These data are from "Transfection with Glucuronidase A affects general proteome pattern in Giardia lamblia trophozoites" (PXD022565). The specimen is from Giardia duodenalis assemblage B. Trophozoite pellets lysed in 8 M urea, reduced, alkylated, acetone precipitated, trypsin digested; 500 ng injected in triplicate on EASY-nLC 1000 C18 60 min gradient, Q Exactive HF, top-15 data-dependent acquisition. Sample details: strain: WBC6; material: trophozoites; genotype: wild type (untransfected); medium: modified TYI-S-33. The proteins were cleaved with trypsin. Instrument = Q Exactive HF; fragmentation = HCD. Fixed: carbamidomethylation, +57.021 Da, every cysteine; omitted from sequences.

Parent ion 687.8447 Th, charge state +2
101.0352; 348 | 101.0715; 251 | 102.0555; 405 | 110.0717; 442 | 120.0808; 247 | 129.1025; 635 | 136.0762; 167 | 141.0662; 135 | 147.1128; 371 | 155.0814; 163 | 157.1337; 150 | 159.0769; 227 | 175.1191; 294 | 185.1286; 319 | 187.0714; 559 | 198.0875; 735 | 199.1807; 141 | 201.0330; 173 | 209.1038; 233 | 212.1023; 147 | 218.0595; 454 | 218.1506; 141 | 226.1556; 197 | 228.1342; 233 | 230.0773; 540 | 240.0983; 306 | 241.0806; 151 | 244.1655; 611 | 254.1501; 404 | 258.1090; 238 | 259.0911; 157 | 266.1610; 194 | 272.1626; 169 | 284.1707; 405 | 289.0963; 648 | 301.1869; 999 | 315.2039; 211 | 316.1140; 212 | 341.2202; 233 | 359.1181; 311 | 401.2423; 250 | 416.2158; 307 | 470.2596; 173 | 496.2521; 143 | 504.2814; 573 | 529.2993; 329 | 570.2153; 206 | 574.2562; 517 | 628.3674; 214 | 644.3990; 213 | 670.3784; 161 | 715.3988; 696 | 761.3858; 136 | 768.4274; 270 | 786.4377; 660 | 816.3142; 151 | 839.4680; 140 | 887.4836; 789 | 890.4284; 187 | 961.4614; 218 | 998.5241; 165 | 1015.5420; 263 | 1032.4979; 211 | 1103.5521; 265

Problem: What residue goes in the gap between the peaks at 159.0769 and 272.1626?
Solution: It works out to 113.0857, which fits leucine or isoleucine (L/I) (residue mass 113.0841).

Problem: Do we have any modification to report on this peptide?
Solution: No, there is none to report.

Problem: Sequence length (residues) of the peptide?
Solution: 14 residues.

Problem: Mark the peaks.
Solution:
147.1128	y1
244.1655	y2
504.2814	y4
761.3858	y7
890.4284	y8
961.4614	y9
1032.4979	y10
1103.5521	y11
159.0769	b2
272.1626	b3
129.1025	y1-H2O
226.1556	y2-H2O
141.0662	b2-H2O
254.1501	b3-H2O
102.0555	imm. E
136.0762	imm. Y

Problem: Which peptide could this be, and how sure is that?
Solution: GTIAAAEAADPYPK
Estimated probability: 90%

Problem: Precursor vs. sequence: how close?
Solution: Computed m/z 687.8486, giving -5.7 ppm error.

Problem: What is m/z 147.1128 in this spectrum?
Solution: m/z 147.1128, ion y1, the last residue (K), charge 1+.

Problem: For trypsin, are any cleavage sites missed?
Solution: No site was missed.

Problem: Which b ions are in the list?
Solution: b2 and b3.